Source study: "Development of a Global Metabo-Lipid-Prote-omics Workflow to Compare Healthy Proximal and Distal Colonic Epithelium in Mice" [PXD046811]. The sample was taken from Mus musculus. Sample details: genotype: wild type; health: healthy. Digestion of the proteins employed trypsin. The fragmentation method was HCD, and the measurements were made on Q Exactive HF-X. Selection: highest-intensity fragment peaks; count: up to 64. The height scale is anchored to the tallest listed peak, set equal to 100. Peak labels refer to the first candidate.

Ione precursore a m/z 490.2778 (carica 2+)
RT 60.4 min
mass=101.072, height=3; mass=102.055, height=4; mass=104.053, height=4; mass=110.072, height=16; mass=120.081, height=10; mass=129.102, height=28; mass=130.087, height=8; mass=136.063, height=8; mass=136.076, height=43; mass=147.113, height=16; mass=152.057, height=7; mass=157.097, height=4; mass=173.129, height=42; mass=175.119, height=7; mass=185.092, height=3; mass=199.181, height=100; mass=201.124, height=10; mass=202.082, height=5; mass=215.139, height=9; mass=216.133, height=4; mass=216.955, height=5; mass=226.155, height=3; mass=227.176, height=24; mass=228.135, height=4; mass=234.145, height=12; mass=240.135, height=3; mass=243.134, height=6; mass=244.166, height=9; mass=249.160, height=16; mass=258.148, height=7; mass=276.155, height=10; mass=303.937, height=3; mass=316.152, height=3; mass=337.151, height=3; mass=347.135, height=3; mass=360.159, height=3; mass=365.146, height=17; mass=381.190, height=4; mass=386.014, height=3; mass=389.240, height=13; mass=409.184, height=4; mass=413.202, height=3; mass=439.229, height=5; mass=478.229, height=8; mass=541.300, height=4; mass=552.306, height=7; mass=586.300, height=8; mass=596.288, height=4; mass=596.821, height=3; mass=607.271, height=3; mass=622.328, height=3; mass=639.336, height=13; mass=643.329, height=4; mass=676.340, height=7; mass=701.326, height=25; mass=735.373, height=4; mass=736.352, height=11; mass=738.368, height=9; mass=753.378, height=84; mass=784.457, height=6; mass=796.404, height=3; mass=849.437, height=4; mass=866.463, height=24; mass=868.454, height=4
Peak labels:
ion	m/z
y1 +K	147.113
y2 +E	276.155
y3 +L	389.240
y4 +Y	552.306
y5 +S	639.336
y6 +N	753.378
y7 +L	866.463
b2 +LL	227.176
y1-H2O	129.102
y1-NH3	130.087
y2-H2O	258.148
y6-H2O	735.373
y6-NH3	736.352
y7-NH3	849.437
a2	199.181
internal NS	202.082
internal LE-CO	215.139
internal LN	228.135
internal LE	243.134
internal NSY-H2O	347.135
internal NSY	365.146
internal LNSY	478.229
E immonium	102.055
Y immonium	136.076
Suggested sequence: LLNSYLEK [99%]
PTMs: none
Formula: C45H74N10O14
Theoretical neutral mass: 978.5386 Da
Precursor error: +2.5 ppm
Backbone bonds with an ion: 7 of 7
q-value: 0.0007
Protein: Thymidylate kinase (Dtymk, P97930)
Protein positions: 52-59
Order not shown by the fragments: none